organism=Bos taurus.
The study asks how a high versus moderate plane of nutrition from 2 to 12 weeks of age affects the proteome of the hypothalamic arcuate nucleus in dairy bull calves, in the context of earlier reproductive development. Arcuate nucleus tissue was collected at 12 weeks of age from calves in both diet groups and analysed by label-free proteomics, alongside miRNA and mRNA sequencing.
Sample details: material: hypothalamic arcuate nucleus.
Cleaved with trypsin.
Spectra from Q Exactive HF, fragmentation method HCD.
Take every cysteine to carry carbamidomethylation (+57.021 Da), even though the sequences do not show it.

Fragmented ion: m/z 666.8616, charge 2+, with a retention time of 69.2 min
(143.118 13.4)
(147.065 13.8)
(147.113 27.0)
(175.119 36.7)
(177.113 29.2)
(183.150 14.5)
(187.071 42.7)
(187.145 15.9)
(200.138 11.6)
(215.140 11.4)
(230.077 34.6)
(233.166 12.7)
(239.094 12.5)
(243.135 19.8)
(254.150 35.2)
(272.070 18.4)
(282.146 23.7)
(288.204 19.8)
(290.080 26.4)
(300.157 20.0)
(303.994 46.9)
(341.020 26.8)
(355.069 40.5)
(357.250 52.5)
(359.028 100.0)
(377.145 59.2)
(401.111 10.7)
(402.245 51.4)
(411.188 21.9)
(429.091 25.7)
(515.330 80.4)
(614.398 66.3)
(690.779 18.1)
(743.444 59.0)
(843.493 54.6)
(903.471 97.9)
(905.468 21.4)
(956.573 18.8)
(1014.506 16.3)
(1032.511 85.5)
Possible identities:
1. NDFIGQSTIPLK (prob. 90%)
Calculated mass: 1331.7085 Da | Error: +0.1 ppm | Share of listed intensity explained: 18% | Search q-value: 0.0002 | From protein: 1-phosphatidylinositol 4,5-bisphosphate phosphodiesterase delta-1 (PLCD1, P10895) | Taxon: Bos taurus | Precursor neutral mass: 1331.709 Da
Peak identities: 147.113: y1+ | 230.077: b2+ | 357.250: y3+ | 377.145: b3+ | 843.493: y8+ | 956.573: y9+
Probably mixed in: EGIECEVINLR/2 at m/z 666.34, with 175.119: y1+ | 187.071: b2+ | 288.204: y2+ | 300.157: b3+ | 402.245: y3+ | 515.330: y4+ | 614.398: y5+ | 743.444: y6+ | 903.471: y7+ | 1032.511: y8+